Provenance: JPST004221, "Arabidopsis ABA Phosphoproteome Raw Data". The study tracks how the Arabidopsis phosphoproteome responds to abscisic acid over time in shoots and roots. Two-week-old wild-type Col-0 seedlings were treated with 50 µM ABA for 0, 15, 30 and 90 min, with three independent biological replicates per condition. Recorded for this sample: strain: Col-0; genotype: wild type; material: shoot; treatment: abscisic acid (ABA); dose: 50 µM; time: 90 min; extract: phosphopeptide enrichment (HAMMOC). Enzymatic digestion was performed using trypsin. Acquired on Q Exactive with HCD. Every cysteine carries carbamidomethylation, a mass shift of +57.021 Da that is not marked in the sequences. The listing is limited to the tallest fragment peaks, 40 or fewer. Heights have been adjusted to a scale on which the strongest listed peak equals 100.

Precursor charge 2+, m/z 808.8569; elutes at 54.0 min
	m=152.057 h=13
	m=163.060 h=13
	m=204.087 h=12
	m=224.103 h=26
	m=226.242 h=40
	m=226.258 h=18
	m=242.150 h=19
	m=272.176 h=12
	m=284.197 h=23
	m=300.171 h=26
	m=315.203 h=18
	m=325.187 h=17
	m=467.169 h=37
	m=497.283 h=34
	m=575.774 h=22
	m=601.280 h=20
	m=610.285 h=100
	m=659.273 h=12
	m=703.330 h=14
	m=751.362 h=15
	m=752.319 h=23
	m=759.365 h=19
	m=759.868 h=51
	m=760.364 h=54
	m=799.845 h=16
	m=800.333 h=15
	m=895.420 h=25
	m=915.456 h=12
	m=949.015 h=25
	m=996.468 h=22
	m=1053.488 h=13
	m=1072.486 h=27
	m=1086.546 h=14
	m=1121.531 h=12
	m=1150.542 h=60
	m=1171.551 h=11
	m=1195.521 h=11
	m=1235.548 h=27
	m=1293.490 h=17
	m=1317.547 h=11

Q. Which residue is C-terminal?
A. K, lysine.

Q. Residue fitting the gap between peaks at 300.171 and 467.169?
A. That is a gap of 166.998, so it matches serine (S) with phosphorylation (residue mass 166.998).

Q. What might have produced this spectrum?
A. LWS(+79.97)PGTSSSTM(+15.99)APAK
Confidence: 0.99

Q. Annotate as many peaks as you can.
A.
mz,ion
272.18,a2
300.17,b2
315.20,y3
467.17,b3
575.77,y12^2
610.29,y13-H3PO4^2
659.27,y13^2
703.33,y14-H3PO4^2
752.32,y14^2
759.87,p-H3PO4^2
760.36,p-H3PO4^2+i
799.85,p-H2O^2
895.42,y9
996.47,y10
1053.49,y11
1086.55,y12-CH4SO
1150.54,y12
1317.55,y13

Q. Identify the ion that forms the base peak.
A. The peak at m/z 610.285 is the ion y13-H3PO4^2, which here means the last 13 residues (SPGTSSSTMAPAK), charge 2+ after loss of phosphoric acid.

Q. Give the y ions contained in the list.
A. y3, y9, y10, y11, y12, y13 and y14.

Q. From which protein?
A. TRF2/HOY1 PH-like domain-containing protein (AXX17_At4g35270, A0A178V6Z0), residues 48 to 62; it is shared, with other genes numbering 3.